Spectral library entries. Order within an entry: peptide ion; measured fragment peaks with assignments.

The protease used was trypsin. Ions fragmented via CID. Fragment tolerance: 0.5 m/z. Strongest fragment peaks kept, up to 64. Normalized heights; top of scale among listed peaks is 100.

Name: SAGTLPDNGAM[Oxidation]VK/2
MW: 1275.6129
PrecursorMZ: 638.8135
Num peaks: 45
254.05 2
264.08 2
281.07 3
299.06 4 b4-H2O
317.10 4 b4
366.07 1
367.17 2
384.19 3
385.18 1
393.16 1
394.17 8
395.21 2
402.20 3 a5
412.16 24 b5-H2O
413.19 3 b5-H2O iso1
424.33 6 y8^2
430.22 14 b5
431.19 2 b5 iso1
480.89 5 y9^2
520.31 2
521.29 2
526.28 1
550.97 4 y11-H2O^2
559.90 9 y11^2
587.76 1
595.53 1
598.09 1
607.00 3
612.22 1
620.63 4
621.41 8
622.39 3
629.95 26 precursor-H2O^2
631.11 2
750.34 1
759.25 1
783.51 1
830.45 2 y8-NH3
847.43 100 y8
848.38 37 y8 iso1
960.48 10 y9
961.46 5 y9 iso1
1001.52 2
1118.60 1
1130.67 1
Probability correct: 0.99

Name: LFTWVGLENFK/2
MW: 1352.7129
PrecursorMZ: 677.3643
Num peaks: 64
233.12 6 a2
261.12 6 b2
288.12 2
362.21 6 b3
369.21 2
408.21 7 y3
482.27 2
500.28 2
502.36 3
503.37 2
518.05 8
520.33 3
530.25 11 b4-H2O
534.36 3
537.33 13 y4
538.42 39 y9-H2O^2
547.41 13 y9^2
548.31 4 b4
602.39 2
609.10 3
611.79 3
612.46 4
619.42 9 a5
620.81 5 y10^2
629.33 17 b5-H2O
630.29 3 b5-H2O iso1
639.30 3
646.52 3
647.38 20 b5
648.35 4 b5 iso1
650.43 10 y5
659.67 9
660.41 3
668.47 100 precursor-H2O^2
686.51 2
704.35 2 b6
707.41 81 y6
708.43 15 y6 iso1
787.61 3
791.59 3
799.42 7 b7-H2O
803.92 5
806.49 38 y7
807.48 7 y7 iso1
817.53 5 b7
827.68 2
851.82 2
860.56 4
895.45 3
909.98 9
928.61 4 b8-H2O
946.61 5 b8
965.58 4
992.53 20 y8
993.53 5 y8 iso1
994.56 5
995.50 4
996.52 2
1034.69 3
1035.67 2
1093.00 2
1093.62 36 y9
1094.66 9 y9 iso1
1207.69 3 b10
Probability correct: 0.99